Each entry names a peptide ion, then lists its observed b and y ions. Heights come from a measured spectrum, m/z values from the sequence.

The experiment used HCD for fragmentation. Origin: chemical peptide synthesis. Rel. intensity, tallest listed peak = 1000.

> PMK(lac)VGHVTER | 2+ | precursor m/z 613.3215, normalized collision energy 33
175.119   191 [y_1]
229.101   137 [b_2]
304.162   36 [y_2]
321.172   17 [y_5²⁺]
349.683   16 [y_6²⁺]
399.217   19 [y_7²⁺]
405.209   146 [y_3]
429.217   610 [b_3]
499.275   228 [y_8²⁺]
504.278   128 [y_4]
528.285   102 [b_4]
564.795   281 [y_9²⁺]
585.307   23 [b_5]
641.337   183 [y_5]
698.358   1000 [y_6]
722.365   78 [b_6]
797.426   813 [y_7]
821.434   34 [b_7]
997.543   785 [y_8]
1051.524   23 [b_9]
1128.583   341 [y_9]

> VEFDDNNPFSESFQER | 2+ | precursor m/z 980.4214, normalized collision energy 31
175.119   337 [y_1]
229.118   419 [b_2]
304.162   185 [y_2]
579.289   139 [y_4]
666.321   497 [y_5]
720.284   18 [b_6]
735.318   45 [y_12²⁺]
795.363   239 [y_6]
866.366   53 [y_14²⁺]
882.395   319 [y_7]
1029.464   179 [y_8]
1126.516   1000 [y_9]
1240.559   40 [y_10]
1354.602   58 [y_11]
1469.629   63 [y_12]
1584.656   41 [y_13]

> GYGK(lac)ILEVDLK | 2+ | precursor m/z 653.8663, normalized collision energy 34
147.113   418 [y_1]
221.092   391 [b_2]
260.197   597 [y_2]
278.114   106 [b_3]
375.224   384 [y_3]
474.292   336 [y_4]
478.230   228 [b_4]
591.314   70 [b_5]
603.335   419 [y_5]
716.419   986 [y_6]
829.503   1000 [y_7]
1029.619   117 [y_8]
1047.536   173 [b_9]
1086.641   464 [y_9]

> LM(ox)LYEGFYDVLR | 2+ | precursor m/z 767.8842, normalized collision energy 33
175.119   216 [y_1]
261.127   765 [b_2]
288.203   55 [y_2]
374.211   311 [b_3]
387.271   234 [y_3]
502.298   68 [y_4]
665.362   122 [y_5]
812.430   79 [y_6]
869.452   727 [y_7]
998.494   653 [y_8]
1161.557   736 [y_9]
1274.642   1000 [y_10]
1421.677   15 [y_11]

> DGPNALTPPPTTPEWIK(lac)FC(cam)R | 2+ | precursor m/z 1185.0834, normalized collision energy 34
175.119   1000 [y_1]
270.108   157 [b_3]
384.151   204 [b_4]
455.188   830 [b_5]
568.273   264 [b_6]
669.320   508 [b_7]